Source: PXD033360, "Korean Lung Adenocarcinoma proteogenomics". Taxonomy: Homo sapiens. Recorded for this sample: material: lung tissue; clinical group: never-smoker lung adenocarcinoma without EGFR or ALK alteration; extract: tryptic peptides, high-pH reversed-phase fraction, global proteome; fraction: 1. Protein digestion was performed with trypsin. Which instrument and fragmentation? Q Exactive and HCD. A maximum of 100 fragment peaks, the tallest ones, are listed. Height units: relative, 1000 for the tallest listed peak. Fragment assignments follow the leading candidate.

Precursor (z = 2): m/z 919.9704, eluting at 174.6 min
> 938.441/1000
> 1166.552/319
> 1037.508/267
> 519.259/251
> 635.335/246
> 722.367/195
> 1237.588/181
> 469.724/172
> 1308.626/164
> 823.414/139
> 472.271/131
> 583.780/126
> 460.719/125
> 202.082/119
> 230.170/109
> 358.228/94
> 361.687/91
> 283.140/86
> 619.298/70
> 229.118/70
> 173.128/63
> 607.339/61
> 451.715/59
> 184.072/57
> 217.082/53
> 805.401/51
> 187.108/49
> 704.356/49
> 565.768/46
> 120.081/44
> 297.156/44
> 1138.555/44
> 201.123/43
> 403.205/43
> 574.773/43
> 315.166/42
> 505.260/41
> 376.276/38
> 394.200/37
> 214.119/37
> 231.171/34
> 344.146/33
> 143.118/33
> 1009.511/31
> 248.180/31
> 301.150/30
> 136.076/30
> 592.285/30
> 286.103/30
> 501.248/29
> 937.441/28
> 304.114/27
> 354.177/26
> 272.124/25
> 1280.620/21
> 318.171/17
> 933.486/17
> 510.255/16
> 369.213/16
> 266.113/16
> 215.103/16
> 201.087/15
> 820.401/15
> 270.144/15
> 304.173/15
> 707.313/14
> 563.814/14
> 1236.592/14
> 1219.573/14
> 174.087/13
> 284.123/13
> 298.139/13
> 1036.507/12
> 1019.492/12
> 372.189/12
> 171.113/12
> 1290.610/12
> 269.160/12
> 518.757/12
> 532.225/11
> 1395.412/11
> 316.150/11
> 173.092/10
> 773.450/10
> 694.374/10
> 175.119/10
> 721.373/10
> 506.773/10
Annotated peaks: 231.171 is y2+ +LV | 358.228 is b1+ +(+229.16)-Q | 472.271 is b2+ +N | 635.335 is b3+ +Y | 722.367 is b4+ +S | 823.414 is b5+ +T | 938.441 is b6+ +D | 1037.508 is b7+ +V | 1166.552 is b8+ +E | 1237.588 is b9+ +A | 1308.626 is b10+ +A | 704.356 is b4-H2O+ | 805.401 is b5-H2O+ | 1019.492 is b7-H2O+ | 1219.573 is b9-H2O+ | 1290.610 is b10-H2O+ | 607.339 is a3+ | 694.374 is a4+ | 1009.511 is a7+ | 1138.555 is a8+ | 143.118 is int(AV-CO) | 171.113 is int(AV) | 173.092 is int(EA-CO) | 173.128 is int(SL-CO) | 174.087 is int(NS-CO) | 184.072 is int(NS-H2O) | 187.108 is int(DV-CO) | 201.087 is int(EA) | 201.123 is int(SL) | 202.082 is int(NS) | 214.119 is int(VN) | 215.103 is int(DV) | 217.082 is int(TD) | 229.118 is int(VE) | 272.124 is int(EAA) | 283.140 is int(VNS-H2O) | 286.103 is int(STD-H2O) | 297.156 is int(NSL-H2O) | 298.139 is int(TDV-H2O) | 301.150 is int(VNS) | 304.114 is int(STD) | 315.166 is int(NSL) | 316.150 is int(TDV) | 344.146 is int(DVE) | 372.189 is int(AVNS) | 136.076 is imm(Y) | 230.170 is tag ion
Peptide: (+229.16)-QNYSTDVEAAVNSLV, near certain, 99%
Modifications: a TMT 6/10/11-plex tag on the N-terminus | Elemental formula: C76[13C]4H128N19[15N]O29 | Precursor error: +0.1 ppm | Matched intensity: 72% | Backbone bonds with an ion: 11 of 14 | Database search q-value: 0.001 | Protein match: Ferritin light chain (FTL, P02792) | Position in protein: 7-21 | Taxon: Homo sapiens | Cleavage: one end was not made by the enzyme | Order taken from the database: V11-S13, L14-V15